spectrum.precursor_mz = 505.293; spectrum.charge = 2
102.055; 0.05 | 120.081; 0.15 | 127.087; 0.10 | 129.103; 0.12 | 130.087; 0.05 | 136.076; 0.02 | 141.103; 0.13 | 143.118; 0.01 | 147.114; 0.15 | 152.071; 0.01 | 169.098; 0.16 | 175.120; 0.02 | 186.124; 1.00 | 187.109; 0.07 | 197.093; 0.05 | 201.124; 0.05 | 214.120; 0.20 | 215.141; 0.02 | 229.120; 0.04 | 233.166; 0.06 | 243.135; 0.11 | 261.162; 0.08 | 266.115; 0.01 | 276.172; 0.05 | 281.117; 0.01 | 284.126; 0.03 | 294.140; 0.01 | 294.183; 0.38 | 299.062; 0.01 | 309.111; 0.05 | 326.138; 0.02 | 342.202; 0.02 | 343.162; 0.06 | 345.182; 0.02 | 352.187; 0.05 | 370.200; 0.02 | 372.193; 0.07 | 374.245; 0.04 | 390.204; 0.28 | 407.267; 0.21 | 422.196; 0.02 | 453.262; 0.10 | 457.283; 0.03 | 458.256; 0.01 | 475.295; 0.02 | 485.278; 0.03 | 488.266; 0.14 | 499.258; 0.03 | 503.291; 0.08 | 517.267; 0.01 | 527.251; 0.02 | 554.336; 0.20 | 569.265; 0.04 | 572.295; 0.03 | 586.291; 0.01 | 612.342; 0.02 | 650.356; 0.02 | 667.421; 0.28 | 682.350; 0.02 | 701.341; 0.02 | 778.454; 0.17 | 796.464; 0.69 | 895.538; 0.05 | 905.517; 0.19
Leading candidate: NVELFIFK
Certainty: almost certain, 99%
PTMs: none
Molecular formula: C50H76N10O12
Calculated monoisotopic mass: 1008.5644 Da
Explained intensity: 76%
Cleavages seen: 7 of 7
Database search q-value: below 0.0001
Protein's organism: Nitratidesulfovibrio vulgaris
Precursor neutral mass: 1008.571 Da
Matched peaks: 102.06 = E immonium | 120.08 = F immonium | 129.10 = y1-H2O | 130.09 = y1-NH3 | 147.11 = y1 | 186.12 = a2 | 197.09 = b2-NH3 | 201.12 = internal-VE-CO | 214.12 = b2 | 215.14 = internal-EL-CO | 229.12 = internal-VE | 233.17 = internal-LF-CO | 243.14 = internal-EL | 261.16 = internal-LF | 276.17 = y2-H2O | 294.18 = y2 | 326.14 = b3-NH3 | 342.20 = internal-VEL | 343.16 = b3 | 372.19 = internal-ELF-H2O | 374.25 = internal-LFI | 390.20 = internal-ELF | 407.27 = y3 | 503.29 = internal-ELFI | 554.34 = y4 | 586.29 = b5-NH3 | 667.42 = y5 | 778.45 = y6-H2O | 796.46 = y6 | 895.54 = y7

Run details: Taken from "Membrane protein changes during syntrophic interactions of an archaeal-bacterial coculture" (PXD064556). The study covers Nitratidesulfovibrio vulgaris str. Hildenborough and Methanococcus maripaludis S2. The sample: material: whole cells; medium: CCMA medium, anaerobic, 37 °C; time: stationary phase. Protein cleavage by trypsin. Fragmentation by HCD; spectra measured on Orbitrap Exploris 480.